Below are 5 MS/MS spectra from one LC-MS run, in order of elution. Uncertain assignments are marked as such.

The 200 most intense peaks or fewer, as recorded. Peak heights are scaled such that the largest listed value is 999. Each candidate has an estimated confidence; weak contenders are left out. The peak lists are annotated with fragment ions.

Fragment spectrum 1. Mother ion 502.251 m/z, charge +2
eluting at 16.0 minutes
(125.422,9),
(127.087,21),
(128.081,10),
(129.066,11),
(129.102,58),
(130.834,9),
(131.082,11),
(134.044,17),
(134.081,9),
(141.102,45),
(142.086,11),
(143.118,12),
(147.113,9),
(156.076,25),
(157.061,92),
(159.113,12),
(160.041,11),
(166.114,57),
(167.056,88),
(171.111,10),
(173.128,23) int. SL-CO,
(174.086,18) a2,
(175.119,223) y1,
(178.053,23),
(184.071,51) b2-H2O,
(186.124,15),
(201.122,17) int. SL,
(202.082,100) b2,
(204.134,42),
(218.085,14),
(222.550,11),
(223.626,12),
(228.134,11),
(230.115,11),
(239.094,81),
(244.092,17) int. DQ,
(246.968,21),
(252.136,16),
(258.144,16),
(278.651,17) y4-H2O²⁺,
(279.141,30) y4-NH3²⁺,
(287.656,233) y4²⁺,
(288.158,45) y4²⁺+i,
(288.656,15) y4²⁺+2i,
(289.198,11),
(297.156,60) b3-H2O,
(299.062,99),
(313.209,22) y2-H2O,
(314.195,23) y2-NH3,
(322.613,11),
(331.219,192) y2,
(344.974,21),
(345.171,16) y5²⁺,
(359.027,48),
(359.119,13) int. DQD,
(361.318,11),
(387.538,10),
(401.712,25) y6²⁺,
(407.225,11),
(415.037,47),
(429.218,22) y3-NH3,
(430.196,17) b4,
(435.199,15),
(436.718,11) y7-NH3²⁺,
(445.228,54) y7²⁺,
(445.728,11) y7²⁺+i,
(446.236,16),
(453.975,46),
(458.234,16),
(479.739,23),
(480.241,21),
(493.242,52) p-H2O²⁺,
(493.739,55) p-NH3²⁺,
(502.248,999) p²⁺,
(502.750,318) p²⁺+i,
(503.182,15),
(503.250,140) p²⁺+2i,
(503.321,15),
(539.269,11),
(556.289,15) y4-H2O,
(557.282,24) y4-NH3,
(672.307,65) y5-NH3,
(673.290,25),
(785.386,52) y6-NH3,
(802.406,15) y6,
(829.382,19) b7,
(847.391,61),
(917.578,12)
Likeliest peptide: [+57.0215]-GSLDQDRR - 90%
Calculated mass: 1002.4843 Da; Intensity explained: 69%; Bonds covered: 6 of 7; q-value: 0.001; Source protein: Glutathione synthetase (GSS, P48637)

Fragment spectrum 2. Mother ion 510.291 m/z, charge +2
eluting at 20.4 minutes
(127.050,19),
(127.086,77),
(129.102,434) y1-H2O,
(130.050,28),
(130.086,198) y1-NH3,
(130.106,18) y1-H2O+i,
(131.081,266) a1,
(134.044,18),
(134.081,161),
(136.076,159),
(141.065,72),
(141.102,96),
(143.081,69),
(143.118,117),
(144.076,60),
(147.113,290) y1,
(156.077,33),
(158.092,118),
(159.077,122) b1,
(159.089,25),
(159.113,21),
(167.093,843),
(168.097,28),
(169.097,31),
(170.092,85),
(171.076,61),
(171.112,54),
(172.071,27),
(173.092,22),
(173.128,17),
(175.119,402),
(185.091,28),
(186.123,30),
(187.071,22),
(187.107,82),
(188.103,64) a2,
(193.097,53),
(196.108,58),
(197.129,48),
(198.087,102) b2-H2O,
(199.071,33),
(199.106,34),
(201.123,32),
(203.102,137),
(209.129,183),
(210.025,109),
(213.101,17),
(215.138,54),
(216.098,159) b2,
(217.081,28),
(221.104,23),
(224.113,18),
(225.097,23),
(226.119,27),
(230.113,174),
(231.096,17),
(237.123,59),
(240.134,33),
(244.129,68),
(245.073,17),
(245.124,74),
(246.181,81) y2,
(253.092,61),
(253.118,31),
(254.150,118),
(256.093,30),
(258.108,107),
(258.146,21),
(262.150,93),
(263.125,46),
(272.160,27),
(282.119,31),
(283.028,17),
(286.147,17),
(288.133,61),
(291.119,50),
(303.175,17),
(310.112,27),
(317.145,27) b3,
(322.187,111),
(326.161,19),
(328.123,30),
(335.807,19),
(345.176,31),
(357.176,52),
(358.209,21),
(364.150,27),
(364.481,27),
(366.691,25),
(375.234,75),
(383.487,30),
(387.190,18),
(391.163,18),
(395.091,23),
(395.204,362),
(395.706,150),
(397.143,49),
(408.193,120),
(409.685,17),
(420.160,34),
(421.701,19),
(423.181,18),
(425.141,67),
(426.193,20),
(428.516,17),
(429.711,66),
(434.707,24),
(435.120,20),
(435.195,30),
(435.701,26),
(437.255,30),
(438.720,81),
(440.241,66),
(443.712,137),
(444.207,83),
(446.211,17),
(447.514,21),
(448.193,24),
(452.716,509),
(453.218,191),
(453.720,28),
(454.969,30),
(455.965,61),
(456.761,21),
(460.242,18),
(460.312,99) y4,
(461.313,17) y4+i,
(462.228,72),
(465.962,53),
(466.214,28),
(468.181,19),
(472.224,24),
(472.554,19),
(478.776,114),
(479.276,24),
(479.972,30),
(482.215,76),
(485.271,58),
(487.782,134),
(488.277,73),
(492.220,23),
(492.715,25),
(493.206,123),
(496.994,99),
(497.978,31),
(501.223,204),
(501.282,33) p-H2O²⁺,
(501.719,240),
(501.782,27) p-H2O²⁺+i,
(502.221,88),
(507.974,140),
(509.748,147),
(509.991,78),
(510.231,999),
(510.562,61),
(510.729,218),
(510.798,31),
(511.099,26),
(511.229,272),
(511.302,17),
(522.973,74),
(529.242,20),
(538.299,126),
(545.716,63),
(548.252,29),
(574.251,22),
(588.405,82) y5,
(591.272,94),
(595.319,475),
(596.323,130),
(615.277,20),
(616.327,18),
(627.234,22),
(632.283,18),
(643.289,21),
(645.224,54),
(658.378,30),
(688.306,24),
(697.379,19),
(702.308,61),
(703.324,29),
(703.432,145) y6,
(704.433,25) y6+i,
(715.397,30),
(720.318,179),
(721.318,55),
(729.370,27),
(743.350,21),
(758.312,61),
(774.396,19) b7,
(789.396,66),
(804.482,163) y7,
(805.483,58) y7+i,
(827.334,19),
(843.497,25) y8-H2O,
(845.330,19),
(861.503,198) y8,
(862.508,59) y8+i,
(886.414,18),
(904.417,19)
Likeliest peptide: [+57.0215]-TGTDKTLVK - 85% or something else - 15%
Calculated mass: 1018.5659 Da; Intensity explained: 17%; Bonds covered: 7 of 8; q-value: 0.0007; Source protein: Coactosin-like protein (COTL1, Q14019)

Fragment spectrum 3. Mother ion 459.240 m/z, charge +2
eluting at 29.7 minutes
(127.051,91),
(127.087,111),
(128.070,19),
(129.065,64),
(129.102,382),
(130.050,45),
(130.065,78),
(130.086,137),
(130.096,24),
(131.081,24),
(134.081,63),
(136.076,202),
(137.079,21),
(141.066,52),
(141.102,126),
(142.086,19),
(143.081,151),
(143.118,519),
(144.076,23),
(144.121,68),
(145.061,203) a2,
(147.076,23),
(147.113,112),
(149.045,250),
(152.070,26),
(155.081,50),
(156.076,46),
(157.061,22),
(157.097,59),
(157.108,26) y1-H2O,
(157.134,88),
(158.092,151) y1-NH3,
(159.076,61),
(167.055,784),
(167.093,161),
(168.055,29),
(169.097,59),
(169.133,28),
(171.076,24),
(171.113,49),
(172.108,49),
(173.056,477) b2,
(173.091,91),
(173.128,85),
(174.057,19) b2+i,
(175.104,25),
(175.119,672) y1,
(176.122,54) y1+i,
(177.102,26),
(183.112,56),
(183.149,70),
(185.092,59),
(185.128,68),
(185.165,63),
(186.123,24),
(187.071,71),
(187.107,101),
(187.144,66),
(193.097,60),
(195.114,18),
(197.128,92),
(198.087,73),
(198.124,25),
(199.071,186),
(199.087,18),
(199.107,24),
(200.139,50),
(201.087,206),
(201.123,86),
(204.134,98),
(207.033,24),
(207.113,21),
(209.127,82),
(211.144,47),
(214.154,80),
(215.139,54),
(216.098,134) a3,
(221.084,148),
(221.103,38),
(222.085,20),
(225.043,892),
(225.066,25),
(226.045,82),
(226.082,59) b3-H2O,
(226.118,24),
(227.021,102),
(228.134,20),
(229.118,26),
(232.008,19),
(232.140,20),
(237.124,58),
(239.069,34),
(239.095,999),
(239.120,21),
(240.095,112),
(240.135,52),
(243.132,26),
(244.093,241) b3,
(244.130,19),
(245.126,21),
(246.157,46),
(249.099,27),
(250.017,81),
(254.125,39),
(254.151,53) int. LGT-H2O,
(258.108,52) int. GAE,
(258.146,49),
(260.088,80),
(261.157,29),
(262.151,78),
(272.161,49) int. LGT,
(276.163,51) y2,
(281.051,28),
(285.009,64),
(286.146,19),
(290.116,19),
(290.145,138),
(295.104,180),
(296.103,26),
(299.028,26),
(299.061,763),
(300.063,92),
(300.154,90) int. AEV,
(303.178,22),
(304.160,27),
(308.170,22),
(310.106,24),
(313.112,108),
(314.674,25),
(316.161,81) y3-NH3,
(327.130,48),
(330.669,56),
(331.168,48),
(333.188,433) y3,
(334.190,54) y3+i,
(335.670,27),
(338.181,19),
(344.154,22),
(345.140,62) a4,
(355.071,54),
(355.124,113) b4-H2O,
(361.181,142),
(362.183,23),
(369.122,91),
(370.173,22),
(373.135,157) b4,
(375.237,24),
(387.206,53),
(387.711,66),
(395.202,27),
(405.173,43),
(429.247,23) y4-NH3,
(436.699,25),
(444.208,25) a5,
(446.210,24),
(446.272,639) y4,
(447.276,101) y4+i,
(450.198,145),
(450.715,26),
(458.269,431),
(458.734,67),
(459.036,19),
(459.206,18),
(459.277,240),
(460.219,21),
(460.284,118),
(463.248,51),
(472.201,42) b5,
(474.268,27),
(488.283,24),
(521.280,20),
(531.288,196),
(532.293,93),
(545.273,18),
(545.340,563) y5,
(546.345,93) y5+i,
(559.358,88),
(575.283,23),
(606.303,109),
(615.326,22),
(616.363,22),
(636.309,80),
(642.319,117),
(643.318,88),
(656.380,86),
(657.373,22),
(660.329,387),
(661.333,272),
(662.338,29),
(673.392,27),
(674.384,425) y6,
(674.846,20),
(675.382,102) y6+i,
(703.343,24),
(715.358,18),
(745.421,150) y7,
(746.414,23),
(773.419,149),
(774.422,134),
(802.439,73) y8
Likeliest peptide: DGAEVLGTR - 99%
Calculated mass: 916.4614 Da; Intensity explained: 27%; Bonds covered: 8 of 8; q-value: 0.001; Source protein: Filensin (BFSP1, Q12934); Cleavage: one end was not made by the enzyme

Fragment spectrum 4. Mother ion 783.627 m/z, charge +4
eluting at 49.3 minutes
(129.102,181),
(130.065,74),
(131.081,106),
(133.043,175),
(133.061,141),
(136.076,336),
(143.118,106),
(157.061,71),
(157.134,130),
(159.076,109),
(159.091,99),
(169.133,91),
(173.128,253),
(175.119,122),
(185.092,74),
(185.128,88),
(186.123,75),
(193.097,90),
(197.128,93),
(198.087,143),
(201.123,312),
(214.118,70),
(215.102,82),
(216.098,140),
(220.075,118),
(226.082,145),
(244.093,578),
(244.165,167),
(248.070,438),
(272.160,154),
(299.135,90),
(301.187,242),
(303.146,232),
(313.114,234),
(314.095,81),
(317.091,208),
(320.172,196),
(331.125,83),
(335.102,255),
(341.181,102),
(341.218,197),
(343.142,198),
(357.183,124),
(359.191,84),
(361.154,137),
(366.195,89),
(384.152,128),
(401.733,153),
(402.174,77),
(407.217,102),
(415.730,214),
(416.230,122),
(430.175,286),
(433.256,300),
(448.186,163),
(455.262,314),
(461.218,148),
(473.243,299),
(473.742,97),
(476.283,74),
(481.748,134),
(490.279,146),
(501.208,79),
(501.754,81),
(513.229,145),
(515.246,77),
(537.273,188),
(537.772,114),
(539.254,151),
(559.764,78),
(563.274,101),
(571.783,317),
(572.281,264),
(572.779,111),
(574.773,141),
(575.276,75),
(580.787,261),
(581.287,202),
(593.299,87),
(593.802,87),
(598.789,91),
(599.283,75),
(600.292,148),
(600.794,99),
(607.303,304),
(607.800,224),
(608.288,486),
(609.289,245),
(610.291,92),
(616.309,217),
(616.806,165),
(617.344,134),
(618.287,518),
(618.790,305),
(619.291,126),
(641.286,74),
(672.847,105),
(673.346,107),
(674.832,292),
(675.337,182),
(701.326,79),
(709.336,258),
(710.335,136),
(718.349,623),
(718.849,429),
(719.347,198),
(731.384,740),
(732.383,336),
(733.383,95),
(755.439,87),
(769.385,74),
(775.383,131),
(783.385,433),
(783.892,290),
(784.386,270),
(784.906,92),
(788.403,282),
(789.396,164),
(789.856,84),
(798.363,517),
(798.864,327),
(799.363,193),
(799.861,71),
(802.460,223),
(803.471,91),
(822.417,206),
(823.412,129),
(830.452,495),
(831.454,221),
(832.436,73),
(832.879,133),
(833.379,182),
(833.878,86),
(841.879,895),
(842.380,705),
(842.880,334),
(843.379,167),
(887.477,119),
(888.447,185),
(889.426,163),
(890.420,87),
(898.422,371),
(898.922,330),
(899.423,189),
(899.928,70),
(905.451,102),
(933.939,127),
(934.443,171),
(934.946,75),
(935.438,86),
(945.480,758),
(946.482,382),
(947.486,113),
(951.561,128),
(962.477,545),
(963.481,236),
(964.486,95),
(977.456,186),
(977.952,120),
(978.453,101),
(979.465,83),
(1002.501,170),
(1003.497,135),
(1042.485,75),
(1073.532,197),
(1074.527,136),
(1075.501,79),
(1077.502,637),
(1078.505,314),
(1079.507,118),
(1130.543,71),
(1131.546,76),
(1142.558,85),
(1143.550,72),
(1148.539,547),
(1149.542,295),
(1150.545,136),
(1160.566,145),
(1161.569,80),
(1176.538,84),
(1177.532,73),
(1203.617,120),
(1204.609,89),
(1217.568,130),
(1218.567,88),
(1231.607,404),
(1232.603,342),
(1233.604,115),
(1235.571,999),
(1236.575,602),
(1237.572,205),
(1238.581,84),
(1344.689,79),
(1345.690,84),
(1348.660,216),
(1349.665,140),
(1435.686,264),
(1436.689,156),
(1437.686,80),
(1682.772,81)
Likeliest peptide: unknown

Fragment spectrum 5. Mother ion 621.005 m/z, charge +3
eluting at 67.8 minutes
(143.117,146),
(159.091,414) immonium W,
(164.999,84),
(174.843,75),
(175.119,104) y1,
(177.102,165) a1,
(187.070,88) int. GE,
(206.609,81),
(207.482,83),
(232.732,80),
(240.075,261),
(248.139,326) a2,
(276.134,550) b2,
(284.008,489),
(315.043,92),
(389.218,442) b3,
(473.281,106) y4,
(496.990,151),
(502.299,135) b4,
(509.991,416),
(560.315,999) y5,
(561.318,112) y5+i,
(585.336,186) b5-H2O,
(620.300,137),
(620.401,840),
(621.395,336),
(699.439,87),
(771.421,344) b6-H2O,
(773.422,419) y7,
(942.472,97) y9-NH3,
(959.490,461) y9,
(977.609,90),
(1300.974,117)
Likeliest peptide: [+57.0215]-FALITWIGENVSGLQR - 70% or something else - 30%

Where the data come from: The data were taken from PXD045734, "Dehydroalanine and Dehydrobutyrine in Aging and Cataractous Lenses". Sample: Homo sapiens. Experimental condition: material: lens fiber cells; extract: urea-insoluble fraction; lens region: cortex. The digestion used trypsin. The fragmentation method was HCD, and the measurements were made on Q Exactive.